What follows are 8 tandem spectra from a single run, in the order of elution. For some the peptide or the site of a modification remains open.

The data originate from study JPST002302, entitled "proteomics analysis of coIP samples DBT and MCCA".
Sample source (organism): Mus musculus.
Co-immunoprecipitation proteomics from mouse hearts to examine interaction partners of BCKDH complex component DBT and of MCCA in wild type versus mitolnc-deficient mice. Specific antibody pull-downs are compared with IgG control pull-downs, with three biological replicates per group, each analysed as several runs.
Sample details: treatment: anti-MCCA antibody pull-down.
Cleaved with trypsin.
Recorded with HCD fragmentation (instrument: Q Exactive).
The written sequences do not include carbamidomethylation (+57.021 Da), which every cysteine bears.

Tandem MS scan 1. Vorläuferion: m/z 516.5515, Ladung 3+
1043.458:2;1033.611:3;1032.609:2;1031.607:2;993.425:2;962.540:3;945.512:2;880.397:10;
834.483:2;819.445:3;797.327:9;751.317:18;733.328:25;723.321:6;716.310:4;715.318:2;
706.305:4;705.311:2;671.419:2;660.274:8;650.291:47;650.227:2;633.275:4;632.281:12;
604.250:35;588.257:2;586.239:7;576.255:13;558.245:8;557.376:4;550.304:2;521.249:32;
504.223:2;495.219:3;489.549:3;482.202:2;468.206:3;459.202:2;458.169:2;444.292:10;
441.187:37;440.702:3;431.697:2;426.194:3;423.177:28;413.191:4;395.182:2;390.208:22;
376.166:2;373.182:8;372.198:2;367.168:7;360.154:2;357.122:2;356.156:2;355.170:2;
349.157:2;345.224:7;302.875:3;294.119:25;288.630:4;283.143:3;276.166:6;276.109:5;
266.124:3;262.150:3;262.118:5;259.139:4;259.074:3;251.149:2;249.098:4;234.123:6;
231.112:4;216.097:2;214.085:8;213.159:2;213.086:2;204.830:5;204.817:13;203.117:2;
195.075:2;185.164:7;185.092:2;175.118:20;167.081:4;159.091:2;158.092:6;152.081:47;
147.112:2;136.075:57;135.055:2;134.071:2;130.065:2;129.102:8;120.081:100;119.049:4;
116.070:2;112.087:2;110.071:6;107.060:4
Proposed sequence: [Acetyl]-HNFYFM[Oxidation]EMNTR
Certainty: 90%
Peak labels: y1 = 175.118, y2 = 276.166, y3 = 390.208, y4 = 521.249, y5 = 650.291, y6 = 797.327, b2 = 294.119, b3 = 441.187, b4 = 604.250, b5 = 751.317, b5++ = 376.166, y1-NH3 = 158.092, y2-NH3 = 259.139, y3-H2O = 372.198, y3-NH3 = 373.182, y4-NH3 = 504.223, y5-H2O = 632.281, y6-CH4SO = 733.328, y7-CH4SO = 880.397, y8-CH4SO = 1043.458, b2-H2O = 276.109, b3-H2O = 423.177, b4-H2O = 586.239, a1 = 152.081, a2 = 266.124, a3 = 413.191, a4 = 576.255, a5 = 723.321, precursor-CH4SO+++ = 495.219, NT internal = 216.097, NF-CO internal = 234.123, NF internal = 262.118, immonium H = 110.071, immonium R-NH3 = 112.087, immonium F = 120.081, immonium Y = 136.075

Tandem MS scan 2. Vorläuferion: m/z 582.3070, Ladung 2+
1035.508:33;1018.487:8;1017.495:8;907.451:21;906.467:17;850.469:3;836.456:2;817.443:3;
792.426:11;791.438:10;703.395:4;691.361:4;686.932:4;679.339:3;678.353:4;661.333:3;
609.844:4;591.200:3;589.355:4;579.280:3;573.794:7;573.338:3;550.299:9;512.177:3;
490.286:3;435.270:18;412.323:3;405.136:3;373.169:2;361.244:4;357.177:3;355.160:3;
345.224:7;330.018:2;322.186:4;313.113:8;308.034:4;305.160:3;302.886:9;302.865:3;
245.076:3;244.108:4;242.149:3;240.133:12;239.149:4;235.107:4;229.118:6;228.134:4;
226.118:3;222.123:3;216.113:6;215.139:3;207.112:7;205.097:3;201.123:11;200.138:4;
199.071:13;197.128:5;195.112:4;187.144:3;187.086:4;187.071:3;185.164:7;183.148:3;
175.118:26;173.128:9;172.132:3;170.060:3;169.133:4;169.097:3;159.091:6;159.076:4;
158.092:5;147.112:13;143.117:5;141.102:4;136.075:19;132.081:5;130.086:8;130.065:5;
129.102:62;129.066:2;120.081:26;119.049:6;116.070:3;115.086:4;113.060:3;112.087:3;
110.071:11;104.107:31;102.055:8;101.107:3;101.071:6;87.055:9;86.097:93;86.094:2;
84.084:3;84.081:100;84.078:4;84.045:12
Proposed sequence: KQ[Deamidated]DLQDLFR
Certainty: 45%
Next best: KQDLQ[Deamidated]DLFR - 40%
Peak labels for the first candidate: y1 = 175.118, y2 = 322.186, y3 = 435.270, y4 = 550.299, y5 = 678.353, y6 = 791.438, y7 = 906.467, y8 = 1035.508, b3 = 373.169, y1-NH3 = 158.092, y2-NH3 = 305.160, y5-NH3 = 661.333, y8-H2O = 1017.495, y8-NH3 = 1018.487, b2-H2O = 240.133, b3-H2O = 355.160, a1 = 101.107, precursor-NH3++ = 573.794, DLQ internal = 357.177, immonium Q-NH3 = 84.045, immonium K-NH3 = 84.081, immonium L/I = 86.097, immonium Q = 101.071, immonium R-NH3 = 112.087, immonium F = 120.081

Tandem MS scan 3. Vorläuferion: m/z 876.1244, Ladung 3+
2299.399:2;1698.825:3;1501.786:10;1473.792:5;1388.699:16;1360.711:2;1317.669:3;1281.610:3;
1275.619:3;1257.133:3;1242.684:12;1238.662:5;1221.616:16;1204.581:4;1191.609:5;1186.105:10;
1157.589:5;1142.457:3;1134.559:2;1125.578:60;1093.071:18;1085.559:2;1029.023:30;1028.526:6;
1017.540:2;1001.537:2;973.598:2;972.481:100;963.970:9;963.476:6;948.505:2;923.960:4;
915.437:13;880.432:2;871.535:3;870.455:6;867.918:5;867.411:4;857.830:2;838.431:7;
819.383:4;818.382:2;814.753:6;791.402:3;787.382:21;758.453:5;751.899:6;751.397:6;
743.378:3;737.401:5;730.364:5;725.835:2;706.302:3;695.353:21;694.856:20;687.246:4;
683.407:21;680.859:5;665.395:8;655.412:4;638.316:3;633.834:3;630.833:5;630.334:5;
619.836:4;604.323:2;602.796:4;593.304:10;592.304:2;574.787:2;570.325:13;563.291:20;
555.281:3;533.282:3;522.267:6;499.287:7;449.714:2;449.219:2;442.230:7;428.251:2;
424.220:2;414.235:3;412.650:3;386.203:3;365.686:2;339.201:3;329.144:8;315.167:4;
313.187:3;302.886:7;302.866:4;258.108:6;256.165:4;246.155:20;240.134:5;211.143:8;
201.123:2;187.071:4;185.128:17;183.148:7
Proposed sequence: IAAGEKIPLSQEEIPLQGHAFEAR + a sodium ion in place of a proton (+21.982 Da) (site open)
Certainty: 90%
Peak labels: y2 = 246.155, y4 = 522.267, y5 = 593.304, y6 = 730.364, y6++ = 365.686, y7 = 787.382, y8 = 915.437, y9 = 1028.526, y10 = 1125.578, y10++ = 563.291, y11 = 1238.662, y11++ = 619.836, y12++ = 695.353, y15++ = 867.411, y16++ = 923.960, y17++ = 972.481, y18++ = 1029.023, y19++ = 1093.071, y20++ = 1157.589, y21++ = 1186.105, y22++ = 1221.616, y22+++ = 814.753, y23++ = 1257.133, y23+++ = 838.431, b2 = 185.128, b3 = 256.165, b4 = 313.187, b5 = 442.230, b6 = 570.325, b7 = 683.407, b13 = 1388.699, b13++ = 694.856, b14 = 1501.786, b14++ = 751.397, b19++ = 1017.540, y8-H2O++ = 449.219, y8-NH3++ = 449.714, y17-H2O++ = 963.476, y17-NH3++ = 963.970, b5-H2O = 424.220, b7-H2O = 665.395, b15-NH3++ = 791.402, a5 = 414.235, a7 = 655.412, a13 = 1360.711, a14 = 1473.792, precursor-NH3+++ = 870.455, IP-CO internal = 183.148, GE internal = 187.071, LS internal = 201.123, IP internal = 211.143, QE internal = 258.108, GEK internal = 315.167, AAGE internal = 329.144, PLQ internal = 339.201, AGEK internal = 386.203, GEKI internal = 428.251, PLQGH internal = 533.282, PLQGHA internal = 604.323, PLSQEE[Cation:Na] internal = 706.302, b14++ iso1 = 751.899, y15++ iso1 = 867.918

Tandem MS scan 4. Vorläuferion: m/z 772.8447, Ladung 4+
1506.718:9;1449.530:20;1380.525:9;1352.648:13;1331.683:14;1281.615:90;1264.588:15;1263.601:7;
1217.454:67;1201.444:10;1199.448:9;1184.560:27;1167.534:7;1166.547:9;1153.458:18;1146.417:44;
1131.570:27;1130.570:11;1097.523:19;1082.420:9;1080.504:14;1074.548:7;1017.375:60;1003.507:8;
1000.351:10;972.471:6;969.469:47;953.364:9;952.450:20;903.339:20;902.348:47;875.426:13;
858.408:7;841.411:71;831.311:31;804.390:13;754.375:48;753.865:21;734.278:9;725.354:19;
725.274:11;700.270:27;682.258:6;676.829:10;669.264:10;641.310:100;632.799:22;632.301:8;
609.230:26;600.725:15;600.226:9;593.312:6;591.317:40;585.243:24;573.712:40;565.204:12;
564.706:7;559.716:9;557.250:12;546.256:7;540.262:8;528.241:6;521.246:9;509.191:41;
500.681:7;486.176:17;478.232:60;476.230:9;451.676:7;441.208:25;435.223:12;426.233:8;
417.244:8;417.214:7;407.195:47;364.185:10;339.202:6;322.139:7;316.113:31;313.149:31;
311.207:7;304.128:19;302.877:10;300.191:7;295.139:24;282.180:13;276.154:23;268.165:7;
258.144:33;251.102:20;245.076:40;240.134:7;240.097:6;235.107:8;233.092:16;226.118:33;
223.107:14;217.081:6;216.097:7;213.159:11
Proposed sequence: NSM[Oxidation]HVDMADEAYSIGPAPSQQSYLAMEK as its M+2 isotope
Certainty: 98%
Peak labels: y2 = 276.154, y3 = 407.195, y4 = 478.232, y5 = 591.317, y6 = 754.375, y7 = 841.411, y8 = 969.469, y9 = 1097.523, y10 = 1184.560, y11 = 1281.615, y11++ = 641.310, y12 = 1352.648, y12++ = 676.829, y13++ = 725.354, y14 = 1506.718, y14++ = 753.865, b4 = 486.176, b5 = 585.243, b6 = 700.270, b7 = 831.311, b8 = 902.348, b8++ = 451.676, b9 = 1017.375, b9++ = 509.191, b10 = 1146.417, b10++ = 573.712, b11 = 1217.454, b11++ = 609.230, b12 = 1380.525, b13++ = 734.278, y2-H2O = 258.144, y8-NH3 = 952.450, y8-H2O++ = 476.230, y9-NH3 = 1080.504, y9-H2O++ = 540.262, y10-H2O = 1166.547, y10-NH3 = 1167.534, y11-H2O = 1263.601, y11-NH3 = 1264.588, y11-H2O++ = 632.301, y11-NH3++ = 632.799, b5-CH4SO = 521.246, b6-H2O = 682.258, b9-NH3 = 1000.351, b9-NH3++ = 500.681, b10-CH4SO = 1082.420, b10-H2O++ = 564.706, b10-NH3++ = 565.204, b11-CH4SO = 1153.458, b11-H2O = 1199.448, b11-H2O++ = 600.226, b13-H2O = 1449.530, b13-H2O++ = 725.274, a5 = 557.250, SQ internal = 216.097, DE-CO internal = 217.081, YS-CO internal = 223.107, GPA internal = 226.118, YS-H2O internal = 233.092, AY internal = 235.107, DE internal = 245.076, YS internal = 251.102, IGP internal = 268.165, PSQ-H2O internal = 295.139, AYS-H2O internal = 304.128, PSQ internal = 313.149, ADE internal = 316.113, AYS internal = 322.139, IGPA internal = 339.202, YSI internal = 364.185, AYSI internal = 435.223, PSQQ internal = 441.208, PSQQS internal = 528.241, b11-H2O++ iso1 = 600.725

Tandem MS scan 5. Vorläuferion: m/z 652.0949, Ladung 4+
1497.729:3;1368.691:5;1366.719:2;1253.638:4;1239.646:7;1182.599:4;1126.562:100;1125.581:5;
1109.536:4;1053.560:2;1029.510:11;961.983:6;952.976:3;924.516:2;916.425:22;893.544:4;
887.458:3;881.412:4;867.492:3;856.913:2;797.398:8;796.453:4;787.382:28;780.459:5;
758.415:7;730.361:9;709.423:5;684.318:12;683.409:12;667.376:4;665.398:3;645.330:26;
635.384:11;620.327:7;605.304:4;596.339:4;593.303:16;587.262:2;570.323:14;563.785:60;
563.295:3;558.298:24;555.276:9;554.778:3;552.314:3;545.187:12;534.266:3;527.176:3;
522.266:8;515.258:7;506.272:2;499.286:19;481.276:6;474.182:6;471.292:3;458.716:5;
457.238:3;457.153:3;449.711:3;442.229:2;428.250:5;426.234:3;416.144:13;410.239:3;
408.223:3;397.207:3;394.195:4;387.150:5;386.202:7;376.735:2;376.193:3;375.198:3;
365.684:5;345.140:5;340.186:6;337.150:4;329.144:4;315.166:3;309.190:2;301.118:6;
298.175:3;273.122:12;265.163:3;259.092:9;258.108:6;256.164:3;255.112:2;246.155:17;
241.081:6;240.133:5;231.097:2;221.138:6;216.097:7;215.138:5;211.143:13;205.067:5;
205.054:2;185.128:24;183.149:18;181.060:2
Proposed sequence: IAAGEKIPLSQEEIPLQ[Deamidated]GHAFEAR
Certainty: 99%
Peak labels: y2 = 246.155, y3 = 375.198, y4 = 522.266, y5 = 593.303, y6 = 730.361, y6++ = 365.684, y7 = 787.382, y7++ = 394.195, y8 = 916.425, y8++ = 458.716, y9 = 1029.510, y9++ = 515.258, y10 = 1126.562, y10++ = 563.785, y10+++ = 376.193, y11 = 1239.646, y11++ = 620.327, y12 = 1368.691, y13 = 1497.729, y15++ = 856.913, y17++ = 961.983, b2 = 185.128, b3 = 256.164, b5 = 442.229, b6 = 570.323, b7 = 683.409, b8 = 780.459, b9 = 893.544, b13 = 1366.719, y8-H2O++ = 449.711, y10-NH3 = 1109.536, y10-H2O++ = 554.778, y10-NH3++ = 555.276, y17-H2O++ = 952.976, b6-H2O = 552.314, b7-H2O = 665.398, IP-CO internal = 183.149, IP internal = 211.143, SQ internal = 216.097, EE-CO internal = 231.097, EE-H2O internal = 241.081, QE internal = 258.108, EE internal = 259.092, PLS internal = 298.175, GEK internal = 315.166, AAGE internal = 329.144, EIP internal = 340.186, SQE internal = 345.140, AGEK internal = 386.202, QEE internal = 387.150, PLQ[Deamidated]G internal = 397.207, PLSQ internal = 426.234, GEKI internal = 428.250, SQEE internal = 474.182, PLQ[Deamidated]GH internal = 534.266, PLQ[Deamidated]GHA internal = 605.304, PLSQEE internal = 684.318

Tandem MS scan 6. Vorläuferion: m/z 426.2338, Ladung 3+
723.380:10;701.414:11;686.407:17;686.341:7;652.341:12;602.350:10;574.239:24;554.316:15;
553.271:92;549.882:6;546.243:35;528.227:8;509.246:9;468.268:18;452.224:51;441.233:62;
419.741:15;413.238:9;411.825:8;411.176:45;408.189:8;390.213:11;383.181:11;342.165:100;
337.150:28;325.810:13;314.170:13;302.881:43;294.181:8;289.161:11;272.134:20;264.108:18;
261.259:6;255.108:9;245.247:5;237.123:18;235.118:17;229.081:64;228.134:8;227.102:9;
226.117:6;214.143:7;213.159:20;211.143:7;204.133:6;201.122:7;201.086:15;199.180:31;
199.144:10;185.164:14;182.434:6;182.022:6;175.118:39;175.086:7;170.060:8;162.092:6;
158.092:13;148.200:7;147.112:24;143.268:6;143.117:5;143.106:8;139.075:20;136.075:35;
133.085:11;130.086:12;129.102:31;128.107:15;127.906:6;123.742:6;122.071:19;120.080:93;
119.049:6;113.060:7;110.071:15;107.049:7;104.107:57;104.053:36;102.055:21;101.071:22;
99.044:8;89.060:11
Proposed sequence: [Delta:H(2)C(2)]-SDIVIAVTYNR
Certainty: 85%
Peak labels: y1 = 175.118, y2 = 289.161, y3 = 452.224, y4 = 553.271, y5 = 652.341, y6 = 723.380, y8++ = 468.268, b2 = 229.081, b3 = 342.165, b4 = 441.233, b5 = 554.316, y1-NH3 = 158.092, y2-NH3 = 272.134, a2 = 201.086, a3 = 314.170, a4 = 413.238, immonium Y = 136.075

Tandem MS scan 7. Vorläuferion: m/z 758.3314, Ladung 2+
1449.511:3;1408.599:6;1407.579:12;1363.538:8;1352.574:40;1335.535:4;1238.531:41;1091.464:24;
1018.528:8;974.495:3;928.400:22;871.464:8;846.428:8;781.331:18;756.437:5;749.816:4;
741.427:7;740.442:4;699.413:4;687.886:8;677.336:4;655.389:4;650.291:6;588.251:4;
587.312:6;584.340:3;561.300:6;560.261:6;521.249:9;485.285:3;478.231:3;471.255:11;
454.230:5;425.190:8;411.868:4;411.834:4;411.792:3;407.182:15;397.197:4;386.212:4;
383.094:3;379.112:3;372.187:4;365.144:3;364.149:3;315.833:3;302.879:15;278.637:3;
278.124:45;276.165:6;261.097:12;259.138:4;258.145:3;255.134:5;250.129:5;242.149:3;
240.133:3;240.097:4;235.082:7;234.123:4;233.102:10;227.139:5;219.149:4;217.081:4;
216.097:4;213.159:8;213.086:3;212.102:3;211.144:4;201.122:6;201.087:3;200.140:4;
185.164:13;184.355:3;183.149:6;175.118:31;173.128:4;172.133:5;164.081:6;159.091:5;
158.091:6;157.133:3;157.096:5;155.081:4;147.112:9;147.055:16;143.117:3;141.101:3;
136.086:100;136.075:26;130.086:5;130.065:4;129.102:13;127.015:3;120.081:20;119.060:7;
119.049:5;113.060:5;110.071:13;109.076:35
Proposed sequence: [Delta:H(2)C(2)]-HNFYFMEMNTR
Certainty: 70%
Peak labels: y1 = 175.118, y2 = 276.165, y4 = 521.249, y5 = 650.291, y6 = 781.331, y7 = 928.400, y8 = 1091.464, y9 = 1238.531, y10 = 1352.574, b1 = 164.081, b2 = 278.124, b3 = 425.190, b4 = 588.251, y1-NH3 = 158.091, y2-NH3 = 259.138, y10-NH3 = 1335.535, b2-NH3 = 261.097, b3-H2O = 407.182, a1 = 136.086, a2 = 250.129, a3 = 397.197, a4 = 560.261, precursor-NH3++ = 749.816, NT internal = 216.097, immonium H = 110.071, immonium F = 120.081, immonium Y = 136.075

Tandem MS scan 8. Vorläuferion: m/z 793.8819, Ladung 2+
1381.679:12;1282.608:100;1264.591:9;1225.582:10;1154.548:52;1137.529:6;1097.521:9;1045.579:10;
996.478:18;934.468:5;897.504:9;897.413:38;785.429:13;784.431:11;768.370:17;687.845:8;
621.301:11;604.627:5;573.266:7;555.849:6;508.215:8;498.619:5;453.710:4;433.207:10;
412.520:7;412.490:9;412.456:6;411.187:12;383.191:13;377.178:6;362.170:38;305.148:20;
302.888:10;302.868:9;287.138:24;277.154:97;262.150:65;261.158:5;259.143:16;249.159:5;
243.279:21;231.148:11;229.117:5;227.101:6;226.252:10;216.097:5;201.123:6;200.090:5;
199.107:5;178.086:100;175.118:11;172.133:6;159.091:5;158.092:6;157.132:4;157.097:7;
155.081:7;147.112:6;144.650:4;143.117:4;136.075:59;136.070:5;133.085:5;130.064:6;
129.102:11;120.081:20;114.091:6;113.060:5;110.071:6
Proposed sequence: [Acetyl]-YVGAGTVEFIMDSR
Certainty: 85%
Peak labels: y1 = 175.118, y2 = 262.150, y3 = 377.178, y4 = 508.215, y5 = 621.301, y6 = 768.370, y7 = 897.413, y8 = 996.478, y9 = 1097.521, y10 = 1154.548, y11 = 1225.582, y12 = 1282.608, y13 = 1381.679, b2 = 305.148, b3 = 362.170, b4 = 433.207, y1-NH3 = 158.092, y10-NH3 = 1137.529, y12-H2O = 1264.591, b2-H2O = 287.138, b6-H2O = 573.266, a1 = 178.086, a2 = 277.154, VG-CO internal = 129.102, VG internal = 157.097, TV internal = 201.123, VE internal = 229.117, FI internal = 261.158, immonium F = 120.081, immonium Y = 136.075